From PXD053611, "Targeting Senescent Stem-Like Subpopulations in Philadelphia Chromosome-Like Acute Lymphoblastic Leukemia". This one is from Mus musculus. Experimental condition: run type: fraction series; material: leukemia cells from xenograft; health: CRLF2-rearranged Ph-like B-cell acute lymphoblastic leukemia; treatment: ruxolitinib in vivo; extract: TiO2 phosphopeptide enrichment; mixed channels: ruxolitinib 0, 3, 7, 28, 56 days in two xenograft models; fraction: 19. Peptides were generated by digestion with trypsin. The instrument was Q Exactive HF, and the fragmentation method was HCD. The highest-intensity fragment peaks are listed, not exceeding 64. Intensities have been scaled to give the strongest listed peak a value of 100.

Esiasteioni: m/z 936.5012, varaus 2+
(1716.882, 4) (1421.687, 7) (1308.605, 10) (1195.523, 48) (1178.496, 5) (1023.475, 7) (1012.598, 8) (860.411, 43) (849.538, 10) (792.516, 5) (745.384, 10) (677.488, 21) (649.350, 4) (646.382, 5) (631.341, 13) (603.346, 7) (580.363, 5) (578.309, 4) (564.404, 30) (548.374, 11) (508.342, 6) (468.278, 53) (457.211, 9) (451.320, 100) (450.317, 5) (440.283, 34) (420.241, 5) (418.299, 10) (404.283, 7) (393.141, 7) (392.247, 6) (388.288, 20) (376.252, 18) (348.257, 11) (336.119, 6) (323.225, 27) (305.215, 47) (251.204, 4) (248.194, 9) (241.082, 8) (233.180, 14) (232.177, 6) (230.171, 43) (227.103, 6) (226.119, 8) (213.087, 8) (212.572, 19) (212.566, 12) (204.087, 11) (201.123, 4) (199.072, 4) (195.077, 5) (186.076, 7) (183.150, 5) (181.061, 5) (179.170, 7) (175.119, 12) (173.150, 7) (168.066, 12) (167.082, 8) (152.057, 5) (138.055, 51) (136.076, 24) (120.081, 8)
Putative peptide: [+304.2071]-YYNDYGDIIK[+304.2071] - probable, 90%
PTMs: a TMTpro tag on the N-terminus and a TMTpro tag on K10
Molecular formula: C75[13C]14H132N14[15N]4O25
Theoretical neutral mass: 1870.9962 Da
Share of listed intensity explained: 53%
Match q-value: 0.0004
Neutral mass: 1870.988 Da
Order not fixed by the main ion series: none
Fragment assignments: y1 at 451.32 | y2 at 564.40 | y3 at 677.49 | y4 at 792.52 | y5 at 849.54 | y6 at 1012.60 | b1 at 468.28 | b2 at 631.34 | b3 at 745.38 | b4 at 860.41 | b5 at 1023.48 | b7 at 1195.52 | b8 at 1308.61 | b9 at 1421.69 | b7-NH3 at 1178.50 | a1 at 440.28 | a2 at 603.35 | internal DYG at 336.12 | internal YND at 393.14 | immonium Y at 136.08 | intact tag at 305.22